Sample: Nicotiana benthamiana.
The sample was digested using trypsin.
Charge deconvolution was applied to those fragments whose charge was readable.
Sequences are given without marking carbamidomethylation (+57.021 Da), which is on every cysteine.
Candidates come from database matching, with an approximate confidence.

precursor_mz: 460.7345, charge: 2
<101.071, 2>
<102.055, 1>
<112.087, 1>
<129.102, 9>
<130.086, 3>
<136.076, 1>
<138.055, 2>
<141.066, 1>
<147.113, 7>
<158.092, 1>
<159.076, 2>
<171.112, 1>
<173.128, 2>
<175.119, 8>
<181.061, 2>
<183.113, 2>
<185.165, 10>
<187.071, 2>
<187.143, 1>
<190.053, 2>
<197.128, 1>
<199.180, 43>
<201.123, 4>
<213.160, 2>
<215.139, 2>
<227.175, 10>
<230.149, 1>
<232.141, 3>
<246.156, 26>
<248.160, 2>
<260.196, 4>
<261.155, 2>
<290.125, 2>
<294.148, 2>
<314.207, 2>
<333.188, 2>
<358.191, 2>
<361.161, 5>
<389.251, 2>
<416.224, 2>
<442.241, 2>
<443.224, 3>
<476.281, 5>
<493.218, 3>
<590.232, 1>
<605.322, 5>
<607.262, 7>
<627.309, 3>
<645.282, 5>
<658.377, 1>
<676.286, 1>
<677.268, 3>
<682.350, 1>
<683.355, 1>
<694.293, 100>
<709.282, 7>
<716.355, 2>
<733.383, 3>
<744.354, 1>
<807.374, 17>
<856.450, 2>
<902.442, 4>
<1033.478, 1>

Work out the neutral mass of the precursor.
The value is 919.454 Da, the product of (m/z − 1.00728) and 2.

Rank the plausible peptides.
IISNCTGR
P(correct): 99%

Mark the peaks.
| m/z | ion |
|---|---|
| 112.087 | immonium R-NH3 |
| 141.066 | int. TG-H2O |
| 158.092 | y1-NH3 |
| 159.076 | int. TG |
| 173.128 | int. IS-CO |
| 175.119 | y1 |
| 183.113 | int. IS-H2O |
| 199.180 | a2 |
| 201.123 | int. IS |
| 227.175 | b2 |
| 232.141 | y2 |
| 314.207 | b3 |
| 333.188 | y3 |
| 493.218 | y4 |
| 590.232 | y5-NH3 |
| 607.262 | y5 |
| 676.286 | y6-H2O |
| 677.268 | y6-NH3 |
| 694.293 | y6 |
| 807.374 | y7 |

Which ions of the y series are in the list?
y1, y2, y3, y4, y5, y6 and y7.

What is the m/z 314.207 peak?
Peak m/z 314.207 -> b3: the first 3 residues (IIS), charge 1+.

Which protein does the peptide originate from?
ATP-dependent Clp protease proteolytic subunit (LOC104244219, A0A1U7Y432, Nicotiana sylvestris), residues 235 to 242; number of other genes with the same peptide: 2.